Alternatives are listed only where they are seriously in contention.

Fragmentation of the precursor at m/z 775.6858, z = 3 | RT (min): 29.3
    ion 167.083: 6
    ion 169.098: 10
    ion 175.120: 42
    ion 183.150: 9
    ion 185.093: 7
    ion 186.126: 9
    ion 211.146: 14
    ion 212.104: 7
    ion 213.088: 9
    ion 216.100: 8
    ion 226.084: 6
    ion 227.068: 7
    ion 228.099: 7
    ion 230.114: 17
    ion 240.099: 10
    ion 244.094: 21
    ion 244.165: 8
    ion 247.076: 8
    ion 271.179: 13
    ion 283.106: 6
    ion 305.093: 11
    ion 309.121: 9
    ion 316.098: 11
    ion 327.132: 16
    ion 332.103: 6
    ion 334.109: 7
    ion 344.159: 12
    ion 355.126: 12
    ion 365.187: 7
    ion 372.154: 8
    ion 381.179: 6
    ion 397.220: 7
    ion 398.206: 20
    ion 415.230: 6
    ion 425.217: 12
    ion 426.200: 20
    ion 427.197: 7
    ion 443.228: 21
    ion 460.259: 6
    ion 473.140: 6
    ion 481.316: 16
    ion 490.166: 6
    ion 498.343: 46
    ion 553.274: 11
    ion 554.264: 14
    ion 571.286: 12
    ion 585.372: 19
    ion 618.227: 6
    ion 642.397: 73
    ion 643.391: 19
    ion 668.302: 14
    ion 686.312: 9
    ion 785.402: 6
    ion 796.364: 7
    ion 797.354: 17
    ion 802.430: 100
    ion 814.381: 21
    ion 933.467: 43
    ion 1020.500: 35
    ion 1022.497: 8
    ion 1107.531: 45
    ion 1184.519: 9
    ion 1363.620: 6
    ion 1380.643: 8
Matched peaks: 167.08 SP-H2O internal | 175.12 y(1) | 183.15 PL-CO internal | 185.09 SP internal | 211.15 PL internal | 212.10 b(2)-H2O | 213.09 b(2)-NH3 | 216.10 TN internal | 230.11 b(2) | 244.09 QD internal | 247.08 MD internal | 271.18 y(2)-NH3 | 305.09 C[Carbamidomethyl]GS internal | 316.10 MDS-H2O internal | 327.13 b(3)-NH3 | 334.11 MDS internal | 344.16 b(3) | 372.15 QDQ internal | 415.23 a(4) | 425.22 b(4)-H2O | 426.20 b(4)-NH3 | 443.23 b(4) | 481.32 y(4)-NH3 | 490.17 DQMD internal | 498.34 y(4) | 553.27 b(5)-H2O | 554.26 y(10) 2+ | 571.29 b(5) | 585.37 y(5) | 642.40 y(6) | 668.30 b(6)-H2O | 686.31 b(6) | 785.40 y(7)-NH3 | 796.36 b(7)-H2O | 797.35 b(7)-NH3 | 802.43 y(7) | 814.38 b(7) | 933.47 y(8) | 1020.50 y(9) | 1107.53 y(10) | 1363.62 y(13)-NH3 | 1380.64 y(13)
Putative peptide: QTNVQDQMDSASSMC[Carbamidomethyl]GSPLIR [firm]
Calculated mass: 2324.0195 Da; Precursor mass error: +6.9 ppm; Share of listed intensity explained: 80%; Cleavages seen: 15 of 20; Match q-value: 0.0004; Source protein: Sorting nexin-16 (Snx16, Q8C080); Observed mass: 2324.036 Da

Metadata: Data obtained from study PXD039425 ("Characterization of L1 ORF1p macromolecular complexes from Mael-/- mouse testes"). Biological source: Mus musculus. Anti-ORF1p antibody on Dynabeads M-270 Epoxy, testis extracts; beads dissolved in SDS/DTT, in-solution trypsin digestion, desalting; nanoLC (UltiMate 3000, PicoFrit C18, 3-36% acetonitrile) on Q Exactive; Proteome Discoverer SEQUEST, PSM counts. Sample conditions: strain: C57BL/6; material: testis extract; genotype: Mael knockout; time: 3 months of age; treatment: anti-ORF1p immunoprecipitation; rnase treatment: none. Digestion was done with trypsin. Instrument: Q Exactive (fragmentation by HCD).